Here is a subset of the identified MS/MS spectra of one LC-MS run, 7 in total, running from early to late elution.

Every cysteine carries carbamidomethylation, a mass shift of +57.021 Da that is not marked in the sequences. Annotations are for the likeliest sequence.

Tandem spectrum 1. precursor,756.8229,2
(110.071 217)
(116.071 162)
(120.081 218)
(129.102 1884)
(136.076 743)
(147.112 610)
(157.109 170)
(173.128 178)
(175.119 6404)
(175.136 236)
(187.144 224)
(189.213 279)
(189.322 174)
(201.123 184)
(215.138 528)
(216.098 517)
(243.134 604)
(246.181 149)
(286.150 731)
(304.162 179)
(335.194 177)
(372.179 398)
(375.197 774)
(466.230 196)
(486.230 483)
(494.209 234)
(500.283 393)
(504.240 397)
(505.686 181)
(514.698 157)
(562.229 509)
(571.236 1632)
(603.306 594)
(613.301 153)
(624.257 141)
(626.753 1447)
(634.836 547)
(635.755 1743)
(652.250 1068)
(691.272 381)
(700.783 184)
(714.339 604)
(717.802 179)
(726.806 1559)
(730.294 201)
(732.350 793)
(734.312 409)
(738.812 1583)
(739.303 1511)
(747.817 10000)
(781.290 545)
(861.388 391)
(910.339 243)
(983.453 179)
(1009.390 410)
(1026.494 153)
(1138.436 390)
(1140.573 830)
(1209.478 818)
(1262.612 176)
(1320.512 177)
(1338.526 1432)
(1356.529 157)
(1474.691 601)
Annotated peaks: 175.119: y1 +R, 304.162: y2 +E, 375.197: y3 +A, 504.240: y4 +E, 603.306: y5 +V, 732.350: y6 +E, 861.388: y7 +E, 514.698: y8 2+ +E(ca), 571.236: y9 2+ +L, 635.755: y10 2+ +E, 243.134: b2 +IE, 372.179: b3 +E, 652.250: b5 +LE(ca), 781.290: b6 +E, 910.339: b7 +E, 1009.390: b8 +V, 1138.436: b9 +E, 1209.478: b10 +A, 1338.526: b11 +E, 157.109: y1-H2O, 286.150: y2-H2O, 486.230: y4-H2O, 714.339: y6-H2O, 505.686: y8-H2O 2+, 562.229: y9-H2O 2+, 626.753: y10-H2O 2+, 691.272: y11-H2O 2+, 1320.512: b11-H2O, 215.138: a2, 624.257: a5, 747.817: prec-H2O 2+
Interpretation: IEELEEEVEAER + a calcium ion in place of two protons (+37.947 Da) (site open) [0.90]
Source protein: Myosin heavy chain, muscle (PSYICH_LOCUS1747, A0A9P0CBR1)

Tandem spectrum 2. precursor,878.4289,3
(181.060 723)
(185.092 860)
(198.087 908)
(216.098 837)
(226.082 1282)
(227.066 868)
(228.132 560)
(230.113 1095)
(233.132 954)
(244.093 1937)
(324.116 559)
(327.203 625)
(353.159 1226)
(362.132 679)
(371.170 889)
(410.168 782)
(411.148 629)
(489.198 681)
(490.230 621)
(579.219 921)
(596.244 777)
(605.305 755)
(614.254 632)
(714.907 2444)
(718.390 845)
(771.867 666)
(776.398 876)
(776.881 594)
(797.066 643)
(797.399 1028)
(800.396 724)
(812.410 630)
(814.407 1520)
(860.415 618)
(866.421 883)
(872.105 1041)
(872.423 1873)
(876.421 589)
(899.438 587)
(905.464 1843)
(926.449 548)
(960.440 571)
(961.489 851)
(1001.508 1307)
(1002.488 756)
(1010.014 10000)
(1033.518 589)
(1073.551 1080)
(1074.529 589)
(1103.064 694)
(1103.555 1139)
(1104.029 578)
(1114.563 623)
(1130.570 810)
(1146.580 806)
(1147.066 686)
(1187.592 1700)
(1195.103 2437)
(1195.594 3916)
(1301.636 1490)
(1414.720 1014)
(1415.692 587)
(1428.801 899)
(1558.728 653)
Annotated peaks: 905.464: y7, 1073.551: y9 +PA, 1130.570: y10 +G, 1187.592: y11 +G, 1301.636: y12 +N, 1414.720: y13 +L, 776.398: y14 2+ +H, 876.421: y16 2+ +EA, 961.489: y18 2+ +AV, 1010.014: y19 2+ +P, 1103.064: y20 2+ +W, 1146.580: y21 2+ +S, 1195.103: y22 2+ +P, 797.066: y22 3+, 244.093: b2 +QD, 614.254: b5 +PSW, 1001.508: y19-NH3 2+, 226.082: b2-H2O, 227.066: b2-NH3, 324.116: b3-NH3, 410.168: b4-H2O, 411.148: b4-NH3, 596.244: b5-H2O, 771.867: b15-NH3 2+, 216.098: a2, 872.105: prec-H2O 3+, 872.423: prec-NH3 3+, 185.092: int. PS, 228.132: int. LN, 353.159: int. PSW-H2O, 371.170: int. PSW, 605.305: int. PAVEAH, 797.399: y22 3+ M+1, 1195.594: y22 2+ M+1
Interpretation: QDPSWPAVEAHLNGGPAPTFTFHR via the M+1 peak [0.99]
Mods: none; Molecular formula: C120H170N34O34; Cleavages seen: 13 of 23; Source protein: Glycoside hydrolase family protein 48 (PSYICH_LOCUS14187, A0A9P0DCZ3)

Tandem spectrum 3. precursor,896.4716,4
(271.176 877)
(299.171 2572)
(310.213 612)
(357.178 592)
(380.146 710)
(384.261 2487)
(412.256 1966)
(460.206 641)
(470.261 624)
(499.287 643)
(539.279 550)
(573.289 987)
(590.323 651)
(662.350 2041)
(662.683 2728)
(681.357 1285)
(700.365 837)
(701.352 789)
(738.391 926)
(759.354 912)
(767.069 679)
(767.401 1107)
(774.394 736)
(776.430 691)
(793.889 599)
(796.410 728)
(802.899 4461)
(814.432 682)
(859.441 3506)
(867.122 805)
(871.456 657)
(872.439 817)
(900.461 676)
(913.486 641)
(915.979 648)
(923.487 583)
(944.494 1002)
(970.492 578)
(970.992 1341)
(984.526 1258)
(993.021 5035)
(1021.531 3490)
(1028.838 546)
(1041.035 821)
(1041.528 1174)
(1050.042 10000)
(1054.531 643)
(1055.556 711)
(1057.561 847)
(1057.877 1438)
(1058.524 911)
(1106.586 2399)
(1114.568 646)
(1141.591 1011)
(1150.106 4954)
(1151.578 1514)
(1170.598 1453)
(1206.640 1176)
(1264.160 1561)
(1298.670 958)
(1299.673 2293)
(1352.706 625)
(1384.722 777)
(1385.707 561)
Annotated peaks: 590.323: y5, 776.430: y7 +SV, 913.486: y8 +H, 1151.578: y10 +HT, 774.394: y14 2+, 802.899: y15 2+ +G, 859.441: y16 2+ +L, 573.289: y16 3+, 915.979: y17 2+ +L, 944.494: y18 2+ +G, 993.021: y19 2+ +P, 662.350: y19 3+, 1021.531: y20 2+ +G, 681.357: y20 3+, 1050.042: y21 2+ +G, 700.365: y21 3+, 1106.586: y22 2+ +L, 1150.106: y23 2+ +S, 767.069: y23 3+, 1206.640: y24 2+ +I, 1264.160: y25 2+ +D, 1299.673: y26 2+ +A, 1384.722: y28 2+ +GL, 923.487: y28 3+, 299.171: b4, 412.256: b5 +L, 499.287: b6 +S, 701.352: b8 +SD, 814.432: b9 +L, 871.456: b10 +G, 984.526: b11 +L, 1170.598: b13 +AD, 793.889: y15-H2O 2+, 1041.035: y21-H2O 2+, 1041.528: y21-NH3 2+, 1141.591: y23-NH3 2+, 796.410: b9-H2O, 1352.706: b15-H2O, 271.176: a4, 384.261: a5, 357.178: int. GLAD, 662.683: y19 3+ M+1, 767.401: y23 3+ M+1
Interpretation: GALGLSSDLGLADISLGGPGLLGGTHTHTHSVSTINR via the M+1 peak [0.99]
Mods: none; Molecular formula: C153H253N47O52; Cleavages seen: 23 of 36; Source protein: Uncharacterized protein (PSYICH_LOCUS4916, A0A9P0CI44)

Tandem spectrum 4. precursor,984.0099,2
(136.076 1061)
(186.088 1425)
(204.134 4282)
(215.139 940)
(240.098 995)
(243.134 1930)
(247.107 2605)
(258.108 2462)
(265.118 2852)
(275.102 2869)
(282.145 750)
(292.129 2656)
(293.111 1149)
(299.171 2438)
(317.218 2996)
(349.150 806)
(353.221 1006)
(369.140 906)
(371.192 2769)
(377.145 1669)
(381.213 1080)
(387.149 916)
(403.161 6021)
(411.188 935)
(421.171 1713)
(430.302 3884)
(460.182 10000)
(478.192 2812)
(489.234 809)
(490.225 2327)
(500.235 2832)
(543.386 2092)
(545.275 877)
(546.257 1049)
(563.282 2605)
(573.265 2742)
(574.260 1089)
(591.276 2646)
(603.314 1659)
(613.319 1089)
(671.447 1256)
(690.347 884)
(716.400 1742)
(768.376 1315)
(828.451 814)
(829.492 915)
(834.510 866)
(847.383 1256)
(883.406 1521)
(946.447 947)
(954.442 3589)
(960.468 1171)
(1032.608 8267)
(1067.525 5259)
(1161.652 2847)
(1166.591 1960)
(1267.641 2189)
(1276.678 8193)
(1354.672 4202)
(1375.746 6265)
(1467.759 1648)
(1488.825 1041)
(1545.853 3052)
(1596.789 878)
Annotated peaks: 204.134: y2 +GK, 317.218: y3 +L, 430.302: y4 +L, 543.386: y5 +I, 671.447: y6 +Q, 834.510: y7 +Y, 1032.608: y9 +PT, 1161.652: y10 +E, 1276.678: y11 +D, 1375.746: y12 +V, 1488.825: y13 +L, 1545.853: y14 +G, 293.111: b2 +EY, 421.171: b3 +Q, 478.192: b4 +G, 591.276: b5 +L, 690.347: b6 +V, 828.451: y15-H2O 2+, 275.102: b2-H2O, 403.161: b3-H2O, 460.182: b4-H2O, 573.265: b5-H2O, 265.118: a2, 563.282: a5, 186.088: int. QG, 292.129: int. YQ, 299.171: int. QGL, 349.150: int. YQG, 603.314: int. PTYQI, 716.400: int. PTYQIL, 136.076: imm. Y
Interpretation: EYQGLVDEPTYQILLGK via the M+1 peak [0.99]
Mods: none; Molecular formula: C90H140N20O29; Cleavages seen: 13 of 16; Source protein: Uncharacterized protein (PSYICH_LOCUS1579, A0A9P0CEA1)

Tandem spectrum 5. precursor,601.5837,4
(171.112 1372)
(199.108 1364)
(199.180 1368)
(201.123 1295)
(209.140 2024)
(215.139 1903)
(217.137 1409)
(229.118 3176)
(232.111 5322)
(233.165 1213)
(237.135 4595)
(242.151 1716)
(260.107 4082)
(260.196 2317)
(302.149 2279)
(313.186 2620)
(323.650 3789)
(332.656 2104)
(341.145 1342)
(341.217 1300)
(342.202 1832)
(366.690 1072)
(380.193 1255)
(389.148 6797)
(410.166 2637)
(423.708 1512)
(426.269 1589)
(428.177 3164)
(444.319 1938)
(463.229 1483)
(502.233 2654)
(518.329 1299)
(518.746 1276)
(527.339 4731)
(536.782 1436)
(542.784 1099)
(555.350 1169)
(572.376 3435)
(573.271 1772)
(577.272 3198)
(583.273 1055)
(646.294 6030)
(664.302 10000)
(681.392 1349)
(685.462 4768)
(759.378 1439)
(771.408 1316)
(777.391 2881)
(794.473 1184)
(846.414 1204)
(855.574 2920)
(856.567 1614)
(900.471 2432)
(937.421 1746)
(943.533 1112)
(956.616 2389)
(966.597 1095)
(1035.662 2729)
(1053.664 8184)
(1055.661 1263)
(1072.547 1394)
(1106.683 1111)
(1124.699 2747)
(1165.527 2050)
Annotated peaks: 260.196: y2 +LK, 444.319: y4 +AI, 572.376: y5 +Q, 685.462: y6 +L, 855.574: y8 +GL, 956.616: y9 +T, 1053.664: y10 +P, 527.339: y10 2+, 1124.699: y11 +A, 237.135: b2 +HV, 463.229: b4 +PE, 577.272: b5 +N, 664.302: b6 +S, 332.656: b6 2+, 777.391: b7 +I, 937.421: b8 +C, 518.746: b9 2+ +V, 1165.527: b10 +E, 583.273: b10 2+, 555.350: y5-NH3, 1035.662: y10-H2O, 518.329: y10-H2O 2+, 1106.683: y11-H2O, 646.294: b6-H2O, 323.650: b6-H2O 2+, 759.378: b7-H2O, 380.193: b7-H2O 2+, 209.140: a2, 171.112: int. GL, 199.108: int. PT, 201.123: int. SI, 229.118: int. VE, 232.111: int. CV-CO, 242.151: int. LQ, 260.107: int. CV, 313.186: int. LQA, 341.145: int. PEN, 342.202: int. VEI, 389.148: int. CVE, 426.269: int. LLQA, 428.177: int. PENS, 502.233: int. ICVE
Interpretation: HVPENSICVEIAPTGLLQAILK via the M+1 peak [0.99]
Mods: only the fixed ones; Molecular formula: C107H180N28O32S; Cleavages seen: 16 of 21; Source protein: Fatty acid synthase (PSYICH_LOCUS15116, A0A9P0DBQ1)

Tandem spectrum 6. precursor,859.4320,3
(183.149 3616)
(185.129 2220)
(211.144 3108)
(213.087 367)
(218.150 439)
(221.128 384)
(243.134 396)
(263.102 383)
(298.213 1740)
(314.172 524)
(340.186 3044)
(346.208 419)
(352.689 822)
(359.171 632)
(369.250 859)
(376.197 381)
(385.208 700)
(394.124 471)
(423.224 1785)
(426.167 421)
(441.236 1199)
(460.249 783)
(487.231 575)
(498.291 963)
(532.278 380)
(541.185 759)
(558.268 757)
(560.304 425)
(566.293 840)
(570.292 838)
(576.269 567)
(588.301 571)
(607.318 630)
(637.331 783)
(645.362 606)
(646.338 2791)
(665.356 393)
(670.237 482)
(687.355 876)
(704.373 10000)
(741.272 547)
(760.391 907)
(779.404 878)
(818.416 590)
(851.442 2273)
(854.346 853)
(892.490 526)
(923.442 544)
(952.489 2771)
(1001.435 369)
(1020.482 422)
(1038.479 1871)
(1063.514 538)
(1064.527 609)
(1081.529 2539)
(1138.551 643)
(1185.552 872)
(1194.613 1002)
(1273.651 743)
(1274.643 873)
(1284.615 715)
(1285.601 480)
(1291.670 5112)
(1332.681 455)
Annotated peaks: 218.150: y2 +AK, 346.208: y3 +Q, 460.249: y4 +N, 607.318: y5 +F, 704.373: y6 +P, 352.689: y6 2+, 851.442: y7 +F, 952.489: y8 +T, 1081.529: y9 +E, 1194.613: y10 +L, 1291.670: y11 +P, 646.338: y11 2+, 185.129: b2 +AI, 298.213: b3 +L, 369.250: b4 +A, 498.291: b5 +E, 645.362: b6 +F, 760.391: b7 +D, 923.442: b8 +Y, 1038.479: b9 +D, 1185.552: b10 +F, 1284.615: b11 +V, 1063.514: y9-H2O, 1273.651: y11-H2O, 1274.643: y11-NH3, 637.331: y11-H2O 2+, 818.416: y14-NH3 2+, 183.149: int. PL-CO, 211.144: int. PL, 243.134: int. LE, 263.102: int. FD, 314.172: int. LAE, 340.186: int. PLE, 359.171: int. PFN, 394.124: int. DYD, 426.167: int. FDY, 441.236: int. PLET, 487.231: int. PFNQ, 558.268: int. PFNQA, 588.301: int. PLETF, 1064.527: y9-H2O M+1
Interpretation: AILAEFDYDFVPLETFPFNQAK via the M+1 peak [0.99]
Mods: none; Molecular formula: C124H175N25O35; Cleavages seen: 19 of 21; Source protein: Sulfide:quinone oxidoreductase, mitochondrial (PSYICH_LOCUS2567, A0A9P0CJX7)

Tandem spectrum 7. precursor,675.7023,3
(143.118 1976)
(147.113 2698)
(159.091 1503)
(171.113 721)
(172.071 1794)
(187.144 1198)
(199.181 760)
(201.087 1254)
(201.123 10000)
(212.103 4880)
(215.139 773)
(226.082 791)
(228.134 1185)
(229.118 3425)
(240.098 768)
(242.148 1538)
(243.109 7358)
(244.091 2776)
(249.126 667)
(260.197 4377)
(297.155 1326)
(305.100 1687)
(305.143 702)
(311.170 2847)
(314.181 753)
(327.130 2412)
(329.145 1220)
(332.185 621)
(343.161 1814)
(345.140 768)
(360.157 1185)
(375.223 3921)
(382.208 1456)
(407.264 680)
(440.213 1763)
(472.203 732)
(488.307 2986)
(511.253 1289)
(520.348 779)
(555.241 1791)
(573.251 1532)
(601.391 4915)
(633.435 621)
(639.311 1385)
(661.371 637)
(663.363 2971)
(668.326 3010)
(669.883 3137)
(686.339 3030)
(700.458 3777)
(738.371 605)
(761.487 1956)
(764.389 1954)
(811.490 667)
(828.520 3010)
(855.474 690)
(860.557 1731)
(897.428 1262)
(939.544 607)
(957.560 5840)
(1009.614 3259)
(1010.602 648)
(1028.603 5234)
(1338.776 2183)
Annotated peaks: 147.113: y1 +K, 260.197: y2 +L, 375.223: y3 +D, 488.307: y4 +L, 601.391: y5 +L, 700.458: y6 +V, 828.520: y7 +Q, 957.560: y8 +E, 1028.603: y9 +A, 669.883: y12 2+ +PNV, 229.118: b2 +DL, 343.161: b3 +N, 472.203: b4 +E, 573.251: b5 +T, 686.339: b6 +L, 897.428: b8 +PN, 811.490: y7-NH3, 939.544: y8-H2O, 661.371: y12-NH3 2+, 555.241: b5-H2O, 668.326: b6-H2O, 201.123: a2, 143.118: int. VA-CO, 171.113: int. VA, 187.144: int. TL-CO, 201.087: int. AE, 212.103: int. PN, 215.139: int. TL, 226.082: int. NE-H2O, 228.134: int. LN, 244.091: int. NE, 311.170: int. PNV, 327.130: int. NET-H2O, 329.145: int. AEQ, 345.140: int. NET, 382.208: int. PNVA, 511.253: int. PNVAE, 639.311: int. PNVAEQ
Interpretation: DLNETLPNVAEQVLLDLK via the M+1 peak [0.99]
Mods: none; Molecular formula: C89H150N22O31; Cleavages seen: 15 of 17; Source protein: T-complex protein 11-like protein 1 (PSYICH_LOCUS10984, A0A9P0CZ73)

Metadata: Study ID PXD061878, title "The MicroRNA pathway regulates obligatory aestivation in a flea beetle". The sample was prepared from Psylliodes chrysocephalus. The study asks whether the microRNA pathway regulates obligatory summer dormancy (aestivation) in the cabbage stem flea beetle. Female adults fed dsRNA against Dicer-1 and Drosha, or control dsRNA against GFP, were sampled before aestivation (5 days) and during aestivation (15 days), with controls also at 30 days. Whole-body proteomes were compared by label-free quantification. Conditions of this sample: material: whole body, adult females (pool of 4). Protease used: trypsin. Acquisition: HCD on Q Exactive.